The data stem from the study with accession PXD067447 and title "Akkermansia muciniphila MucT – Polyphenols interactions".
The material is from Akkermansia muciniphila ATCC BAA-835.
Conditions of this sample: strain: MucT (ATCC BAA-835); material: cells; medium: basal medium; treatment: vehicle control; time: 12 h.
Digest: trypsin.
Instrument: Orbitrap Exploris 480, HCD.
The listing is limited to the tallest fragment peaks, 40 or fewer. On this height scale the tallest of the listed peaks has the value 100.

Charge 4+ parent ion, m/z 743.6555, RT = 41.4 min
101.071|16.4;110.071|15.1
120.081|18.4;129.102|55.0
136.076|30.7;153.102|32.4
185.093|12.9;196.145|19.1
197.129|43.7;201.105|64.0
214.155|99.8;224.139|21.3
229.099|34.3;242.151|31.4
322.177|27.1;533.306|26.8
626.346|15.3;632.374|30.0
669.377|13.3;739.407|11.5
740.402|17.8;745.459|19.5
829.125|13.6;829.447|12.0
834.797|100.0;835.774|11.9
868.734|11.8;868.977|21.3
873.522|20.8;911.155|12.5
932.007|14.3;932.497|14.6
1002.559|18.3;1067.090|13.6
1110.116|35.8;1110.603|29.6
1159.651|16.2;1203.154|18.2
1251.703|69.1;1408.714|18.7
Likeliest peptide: QLPMPSVSGAQIKLLGADYEQLVNSKGK [90%]
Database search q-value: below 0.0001
Protein match: Beta-hexosaminidase Amuc_2136 (Amuc_2136, B2UPR7)
Location: 40-67
Neutral mass: 2970.593 Da
Peak annotations:
101.071|16.4 a1+;110.071|15.1 none
120.081|18.4 none;129.102|55.0 y1-H2O+
136.076|30.7 imm Y;153.102|32.4 none
185.093|12.9 internal-PS;196.145|19.1 none
197.129|43.7 none;201.105|64.0 internal-PM-CO
214.155|99.8 a2+;224.139|21.3 b2-H2O+
229.099|34.3 internal-PM;242.151|31.4 b2+
322.177|27.1 b3-NH3+;533.306|26.8 y5+
626.346|15.3 none;632.374|30.0 y6+
669.377|13.3 b13++;739.407|11.5 p-NH3++++
740.402|17.8 y21+++;745.459|19.5 y7+
829.125|13.6 none;829.447|12.0 none
834.797|100.0 y24+++;835.774|11.9 none
868.734|11.8 none;868.977|21.3 none
873.522|20.8 y8+;911.155|12.5 none
932.007|14.3 none;932.497|14.6 none
1002.559|18.3 y9+;1067.090|13.6 none
1110.116|35.8 y21++;1110.603|29.6 none
1159.651|16.2 y22++;1203.154|18.2 y23++
1251.703|69.1 y24++;1408.714|18.7 y13+